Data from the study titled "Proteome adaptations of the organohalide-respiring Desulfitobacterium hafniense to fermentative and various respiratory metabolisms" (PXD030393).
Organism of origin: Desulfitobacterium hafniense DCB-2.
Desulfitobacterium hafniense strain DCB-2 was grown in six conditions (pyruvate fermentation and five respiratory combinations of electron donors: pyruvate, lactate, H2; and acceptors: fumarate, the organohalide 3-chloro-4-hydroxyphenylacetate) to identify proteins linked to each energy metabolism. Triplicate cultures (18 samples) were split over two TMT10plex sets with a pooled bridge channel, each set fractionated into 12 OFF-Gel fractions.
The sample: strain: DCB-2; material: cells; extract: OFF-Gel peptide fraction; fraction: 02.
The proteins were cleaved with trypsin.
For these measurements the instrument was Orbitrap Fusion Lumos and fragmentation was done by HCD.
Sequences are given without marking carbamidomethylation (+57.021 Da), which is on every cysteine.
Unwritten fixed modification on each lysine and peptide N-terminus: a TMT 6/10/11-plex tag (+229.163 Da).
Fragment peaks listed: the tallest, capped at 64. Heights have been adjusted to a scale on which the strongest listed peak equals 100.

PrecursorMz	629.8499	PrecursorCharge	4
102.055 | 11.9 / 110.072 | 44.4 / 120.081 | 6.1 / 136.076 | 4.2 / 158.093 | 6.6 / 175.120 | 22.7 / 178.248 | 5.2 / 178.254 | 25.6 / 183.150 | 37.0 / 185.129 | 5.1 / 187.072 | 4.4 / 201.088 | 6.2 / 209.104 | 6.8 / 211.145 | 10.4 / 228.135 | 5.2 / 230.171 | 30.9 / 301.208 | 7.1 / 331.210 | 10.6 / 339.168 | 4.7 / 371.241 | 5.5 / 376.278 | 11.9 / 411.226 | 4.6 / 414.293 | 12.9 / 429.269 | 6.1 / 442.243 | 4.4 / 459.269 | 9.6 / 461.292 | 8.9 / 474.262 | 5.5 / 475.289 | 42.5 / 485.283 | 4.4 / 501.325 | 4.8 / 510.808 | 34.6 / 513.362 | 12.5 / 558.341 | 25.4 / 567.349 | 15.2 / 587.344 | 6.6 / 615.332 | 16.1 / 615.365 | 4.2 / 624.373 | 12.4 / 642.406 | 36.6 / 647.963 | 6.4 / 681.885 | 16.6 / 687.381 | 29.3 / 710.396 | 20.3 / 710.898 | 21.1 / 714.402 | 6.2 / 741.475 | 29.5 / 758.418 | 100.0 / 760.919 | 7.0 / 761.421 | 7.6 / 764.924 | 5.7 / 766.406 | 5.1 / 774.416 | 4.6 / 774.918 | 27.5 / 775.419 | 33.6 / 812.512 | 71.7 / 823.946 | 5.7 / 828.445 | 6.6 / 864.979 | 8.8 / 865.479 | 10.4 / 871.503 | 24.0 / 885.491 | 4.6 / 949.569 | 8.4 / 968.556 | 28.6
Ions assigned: 758.42 is y7, 812.51 is b6, 110.07 is H immonium, 475.29 is b7++, 183.15 is int PI-CO, 642.41 is b4, 510.81 is b8++, 775.42 is b13++ isotope, 230.17 is whole tag, 741.48 is b5, 687.38 is y6, 968.56 is y9, 774.92 is b13++, 558.34 is y5, 871.50 is y8, 175.12 is y1, 710.90 is b12++ isotope, 710.40 is b12++, 681.89 is b11++, 567.35 is b9++, 414.29 is b2, 513.36 is b3, 624.37 is b10++, 102.06 is E immonium, 331.21 is y3, 211.15 is int PI, 459.27 is y4, 949.57 is b7, 301.21 is b1, 209.10 is int AH, 158.09 is y1-NH3, 201.09 is int AE, 228.14 is int LN, 185.13 is int AL, 766.41 is b13-NH3++, 411.23 is int EPIA, 187.07 is int GE, 442.24 is y4-NH3, 615.37 is b10-H2O++
Top hit: AIVEVAHALNDGEPIAEVQGVR
Reliability: 99%
Competing matches: none
PTMs: only the fixed ones | From protein: Radical SAM domain protein (Dhaf_3126, B8G088) | Protein positions: 180-201 | Organism: Desulfitobacterium hafniense | Precursor neutral mass: 2515.370 Da | Order not shown by the fragments: G20-V21